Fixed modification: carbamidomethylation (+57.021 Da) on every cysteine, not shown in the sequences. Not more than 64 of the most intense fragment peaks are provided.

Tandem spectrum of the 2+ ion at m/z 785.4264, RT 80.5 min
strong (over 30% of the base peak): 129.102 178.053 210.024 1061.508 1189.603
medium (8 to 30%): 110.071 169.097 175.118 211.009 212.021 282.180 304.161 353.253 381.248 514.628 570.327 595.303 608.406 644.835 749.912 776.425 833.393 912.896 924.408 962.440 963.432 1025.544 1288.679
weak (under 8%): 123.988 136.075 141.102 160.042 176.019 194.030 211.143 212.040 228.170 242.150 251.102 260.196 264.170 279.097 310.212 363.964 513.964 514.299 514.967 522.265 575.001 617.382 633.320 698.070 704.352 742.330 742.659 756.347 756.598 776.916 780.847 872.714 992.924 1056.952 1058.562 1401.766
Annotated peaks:
m/z 141.102: a2
m/z 169.097: b2
m/z 175.118: y1
m/z 264.170: b3-H2O
m/z 282.180: b3
m/z 304.161: y2
m/z 310.212: int(PLV)
m/z 353.253: a4
m/z 381.248: b4
m/z 595.303: y10++
m/z 608.406: b6
m/z 633.320: y5
m/z 644.835: y11++
m/z 704.352: y6
m/z 749.912: y13++
m/z 776.425: prec-H2O++
m/z 776.916: prec-NH3++
m/z 833.393: y7
m/z 962.440: y8
m/z 1061.508: y9
m/z 1189.603: y10
m/z 1288.679: y11
m/z 1401.766: y12
Peptide call: APLVKVEEATVEER
Reliability: 99%
Modifications: none; Elemental formula: C68H116N18O24; Theoretical neutral mass: 1568.8410 Da; Error: -1.7 ppm; Share of listed intensity explained: 41%; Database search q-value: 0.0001; Species: Homo sapiens

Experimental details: Organisms in this study: Homo sapiens and Mus musculus. Protease used: trypsin. Data were collected on Q Exactive.